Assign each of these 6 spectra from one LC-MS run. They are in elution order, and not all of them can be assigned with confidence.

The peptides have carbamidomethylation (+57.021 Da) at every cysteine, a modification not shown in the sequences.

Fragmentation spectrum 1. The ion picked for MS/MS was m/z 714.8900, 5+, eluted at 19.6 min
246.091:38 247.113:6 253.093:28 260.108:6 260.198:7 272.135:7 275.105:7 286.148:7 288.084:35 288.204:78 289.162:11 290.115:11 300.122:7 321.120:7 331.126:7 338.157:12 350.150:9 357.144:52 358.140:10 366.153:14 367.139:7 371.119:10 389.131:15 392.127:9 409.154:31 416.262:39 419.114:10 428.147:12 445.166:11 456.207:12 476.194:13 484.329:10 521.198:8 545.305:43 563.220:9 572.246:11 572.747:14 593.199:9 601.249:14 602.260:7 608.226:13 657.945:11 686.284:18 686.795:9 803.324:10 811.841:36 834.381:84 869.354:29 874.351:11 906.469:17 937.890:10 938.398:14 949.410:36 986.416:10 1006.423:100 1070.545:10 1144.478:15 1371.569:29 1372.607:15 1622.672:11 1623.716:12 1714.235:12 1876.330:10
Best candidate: NMYSGGENVQMN(deam)GDTPHDGGHGGGGHGDCEELQR (55%) / NMYSGGENVQMNGDTPHDGGHGGGGHGDCEELQR isolated at M+1 (15%) / NMYSGGEN(deam)VQMNGDTPHDGGHGGGGHGDCEELQR (10%) / NMYSGGENVQ(deam)MNGDTPHDGGHGGGGHGDCEELQR (5%)
From protein: Electrogenic sodium bicarbonate cotransporter 1 (SLC4A4, Q9Y6R1)
Position in protein: 405-438
Taxon: Homo sapiens
What each peak is, taking the likeliest candidate:
1006.423 → y8
834.381 → y6
545.305 → y4
416.262 → y3
246.091 → b2
949.410 → y7
811.841 → y16²⁺
288.084 → internal N(deam)GD
409.154 → b3
1371.569 → y13
869.354 → y17²⁺
253.093 → internal HD
686.284 → y13²⁺
389.131 → internal N(deam)GDT
601.249 → internal PHDGGH
572.747 → y9²⁺ iso1
938.398 → y18²⁺ iso1
572.246 → y9²⁺
1622.672 → y16
657.945 → y19³⁺
937.890 → y18²⁺
986.416 → y19²⁺
803.324 → y16-NH3²⁺
392.127 → b3-NH3
593.199 → b6-NH3
367.139 → internal HDGG
331.126 → internal SGGE
286.148 → y2-NH3
260.108 → internal QM

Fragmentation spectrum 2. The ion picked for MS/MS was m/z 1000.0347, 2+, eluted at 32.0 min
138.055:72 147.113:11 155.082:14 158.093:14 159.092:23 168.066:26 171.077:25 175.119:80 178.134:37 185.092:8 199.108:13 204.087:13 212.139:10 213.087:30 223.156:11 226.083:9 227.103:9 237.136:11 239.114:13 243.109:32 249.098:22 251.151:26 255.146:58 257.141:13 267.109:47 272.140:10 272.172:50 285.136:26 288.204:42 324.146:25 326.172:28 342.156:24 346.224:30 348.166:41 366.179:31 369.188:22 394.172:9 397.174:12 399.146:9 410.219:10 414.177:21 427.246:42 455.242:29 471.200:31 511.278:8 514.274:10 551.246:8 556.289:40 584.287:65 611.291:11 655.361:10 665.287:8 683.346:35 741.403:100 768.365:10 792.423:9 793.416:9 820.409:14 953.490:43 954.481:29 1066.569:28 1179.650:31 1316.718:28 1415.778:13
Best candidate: LGFHEVHILPDINQNPR (99%)
PTMs: none
Calculated monoisotopic mass: 1998.0435 Da
Backbone bonds with an ion: 10 of 16
From protein: Solute carrier family 12 member 3 (SLC12A3, P55017)
Position in protein: 888-904
Taxon: Homo sapiens
Order taken from the database: L1-H4, P10-D11, I12-N13, Q14-N15
What each peak is:
741.403 → y6
175.119 → y1
584.287 → b5
255.146 → y2-NH3
272.172 → y2
953.490 → y8
427.246 → a4
348.166 → internal HEV-H2O
556.289 → a5
683.346 → b6
1179.650 → y10
471.200 → internal GFHE
366.179 → internal HEV
455.242 → b4
1316.718 → y11
326.172 → internal LPD
1066.569 → y9
342.156 → internal GFH
369.188 → y3-NH3
414.177 → internal FHE
158.093 → y1-NH3
820.409 → b7
1415.778 → y12
611.291 → y5-NH3
514.274 → y4
655.361 → a6
792.423 → a7

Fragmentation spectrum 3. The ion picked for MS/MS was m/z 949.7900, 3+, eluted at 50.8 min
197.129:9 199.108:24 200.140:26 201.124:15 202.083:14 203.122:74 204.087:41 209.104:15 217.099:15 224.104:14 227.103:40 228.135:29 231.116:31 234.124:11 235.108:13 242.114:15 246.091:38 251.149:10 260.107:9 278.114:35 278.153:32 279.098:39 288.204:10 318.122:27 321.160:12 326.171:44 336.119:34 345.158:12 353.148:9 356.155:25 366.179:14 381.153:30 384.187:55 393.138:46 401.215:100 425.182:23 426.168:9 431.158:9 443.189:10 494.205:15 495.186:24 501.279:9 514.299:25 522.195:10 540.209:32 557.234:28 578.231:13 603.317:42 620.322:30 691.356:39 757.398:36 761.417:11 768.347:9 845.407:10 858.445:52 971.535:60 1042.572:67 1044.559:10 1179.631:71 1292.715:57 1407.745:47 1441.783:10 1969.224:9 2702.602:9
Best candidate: VMGGYDFPGSNSNIDLHALTGWIPER isolated at M+1 (45%) / VMGGYDFPGSN(deam)SNIDLHALTGWIPER (25%) / VMGGYDFPGSNSN(deam)IDLHALTGWIPER (20%)
From protein: Calpain-7 (CAPN7, Q9Y6W3)
Position in protein: 382-407
Taxon: Homo sapiens
What each peak is, taking the likeliest candidate:
401.215 → y3
203.122 → a2
1179.631 → y10
1042.572 → y9
971.535 → y8
1292.715 → y11
384.187 → y3-NH3
858.445 → y7
1407.745 → y12
246.091 → internal MGG
757.398 → y6
278.114 → internal GGY
336.119 → internal GYD
231.116 → b2
557.234 → internal PGSNSN
514.299 → y4
356.155 → internal PGSN
242.114 → internal PGS
224.104 → internal PGS-H2O
366.179 → internal DLH
345.158 → b4
443.189 → internal PGSNS
426.168 → internal YDF

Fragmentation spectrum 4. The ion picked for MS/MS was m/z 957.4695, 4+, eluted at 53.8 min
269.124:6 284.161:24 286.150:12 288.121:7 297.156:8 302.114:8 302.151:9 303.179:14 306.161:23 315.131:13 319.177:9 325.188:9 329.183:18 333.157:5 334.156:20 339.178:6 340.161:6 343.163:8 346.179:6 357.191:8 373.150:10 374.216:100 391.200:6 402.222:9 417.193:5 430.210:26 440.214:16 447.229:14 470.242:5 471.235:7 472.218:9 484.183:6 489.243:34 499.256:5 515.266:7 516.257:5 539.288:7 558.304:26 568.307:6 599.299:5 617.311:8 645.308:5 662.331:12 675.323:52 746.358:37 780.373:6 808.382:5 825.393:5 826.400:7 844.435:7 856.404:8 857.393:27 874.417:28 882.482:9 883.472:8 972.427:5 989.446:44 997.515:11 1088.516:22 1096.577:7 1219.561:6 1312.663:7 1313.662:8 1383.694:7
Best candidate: FWTNLYSLTVPFGQKPNIDVTDAMVDQAWDAQR (90%)
PTMs: none
Calculated monoisotopic mass: 3825.8461 Da
Backbone bonds with an ion: 13 of 32
From protein: Angiotensin-converting enzyme 2 (ACE2, Q9BYF1)
Position in protein: 274-306
Taxon: Homo sapiens
Order taken from the database: F1-W2, T3-L5, S7-N17, I18-A23, Q32-R33
What each peak is:
374.216 → y3
675.323 → y5
989.446 → y8
746.358 → y6
489.243 → y4
874.417 → y7
857.393 → y7-NH3
558.304 → internal PFGQK
430.210 → internal PFGQ
306.161 → a2
1088.516 → y9
334.156 → b2
329.183 → internal TNL
440.214 → internal PNID
303.179 → y2
315.131 → internal DQA
662.331 → b5
286.150 → y2-NH3
997.515 → b17²⁺
373.150 → internal AWD
302.151 → internal PFG
325.188 → internal PNI
472.218 → y4-NH3
357.191 → y3-NH3
302.114 → internal WD
343.163 → internal NID
856.404 → y7-H2O
288.121 → internal TDA
539.288 → internal PNIDV
471.235 → y4-H2O
515.266 → internal WTNL
391.200 → internal NLY
1219.561 → y10
417.193 → b3-H2O
972.427 → y8-NH3
333.157 → internal FGQ
825.393 → b6
645.308 → b5-NH3

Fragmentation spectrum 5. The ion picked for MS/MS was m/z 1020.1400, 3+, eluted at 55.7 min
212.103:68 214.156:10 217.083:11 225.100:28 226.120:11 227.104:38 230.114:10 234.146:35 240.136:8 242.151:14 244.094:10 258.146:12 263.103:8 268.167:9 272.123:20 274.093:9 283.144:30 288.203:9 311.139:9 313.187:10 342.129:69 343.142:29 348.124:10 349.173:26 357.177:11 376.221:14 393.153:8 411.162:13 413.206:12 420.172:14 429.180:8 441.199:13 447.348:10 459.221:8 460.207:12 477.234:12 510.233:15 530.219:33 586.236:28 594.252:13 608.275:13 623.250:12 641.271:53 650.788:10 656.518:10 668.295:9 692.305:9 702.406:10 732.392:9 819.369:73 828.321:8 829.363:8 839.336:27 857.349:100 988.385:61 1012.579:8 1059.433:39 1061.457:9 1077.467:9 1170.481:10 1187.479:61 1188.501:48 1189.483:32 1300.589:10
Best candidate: HSADVMSEMAQIAEALLQAGANPNMQDSK isolated at M+1 (55%) / HSADVMSEMAQIAEALLQ(deam)AGANPNMQDSK (25%) / HSADVMSEMAQIAEALLQAGAN(deam)PNMQDSK (5%)
From protein: Rabankyrin-5 (ANKFY1, Q9P2R3)
Position in protein: 338-366
Taxon: Homo sapiens
What each peak is, taking the likeliest candidate:
857.349 → b8
819.369 → y7
212.103 → internal NP
988.385 → b9
1187.479 → b11
641.271 → b6
1059.433 → b10
234.146 → y2
530.219 → b10²⁺
343.142 → internal PNM
225.100 → b2
839.336 → b8-H2O
349.173 → y3
272.123 → internal AEA
510.233 → b5
242.151 → internal QI
420.172 → b8-H2O²⁺
608.275 → y5
594.252 → b11²⁺
411.162 → b4
477.234 → y4
623.250 → b6-H2O
460.207 → y4-NH3
217.083 → internal SE
313.187 → internal AQI
214.156 → internal QI-CO
244.094 → internal QD
1300.589 → b12
650.788 → b12²⁺
348.124 → internal MSE
230.114 → y4-H2O²⁺
1061.457 → y10
429.180 → b8²⁺
459.221 → y4-H2O
393.153 → b4-H2O

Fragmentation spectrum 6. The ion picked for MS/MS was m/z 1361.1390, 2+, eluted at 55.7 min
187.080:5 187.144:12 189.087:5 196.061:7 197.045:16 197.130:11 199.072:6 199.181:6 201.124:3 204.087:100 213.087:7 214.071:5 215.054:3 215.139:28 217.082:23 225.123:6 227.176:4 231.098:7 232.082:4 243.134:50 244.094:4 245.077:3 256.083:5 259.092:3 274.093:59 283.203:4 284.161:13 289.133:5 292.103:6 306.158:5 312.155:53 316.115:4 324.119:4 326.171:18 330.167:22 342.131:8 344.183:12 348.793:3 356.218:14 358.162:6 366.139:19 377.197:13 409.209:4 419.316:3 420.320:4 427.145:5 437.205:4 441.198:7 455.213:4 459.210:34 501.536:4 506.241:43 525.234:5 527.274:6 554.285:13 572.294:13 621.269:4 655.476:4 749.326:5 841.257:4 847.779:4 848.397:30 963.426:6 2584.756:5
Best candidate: DTLELIETELTEEELDVQDEAMR (99%)
PTMs: none
Calculated monoisotopic mass: 2720.2586 Da
Backbone bonds with an ion: 11 of 22
From protein: Pendrin (SLC26A4, O43511)
Position in protein: 754-776
Taxon: Homo sapiens
Order taken from the database: D1-T2, I6-L15, M22-R23
What each peak is:
312.155 → b3-H2O
506.241 → y4
459.210 → b4
848.397 → y7
217.082 → b2
330.167 → b3
326.171 → internal TLE-H2O
356.218 → internal LEL
377.197 → y3
572.294 → b5
554.285 → b5-H2O
344.183 → internal TLE
441.198 → b4-H2O
963.426 → y8
358.162 → internal ELD
199.072 → b2-H2O
306.158 → y2
749.326 → y6
289.133 → y2-NH3
189.087 → a2
621.269 → y5
316.115 → internal DEA

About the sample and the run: Sample source (organism): Homo sapiens. Recorded for this sample: material: urinary exosomes. Enzyme: trypsin. MS2 fragmentation method: HCD.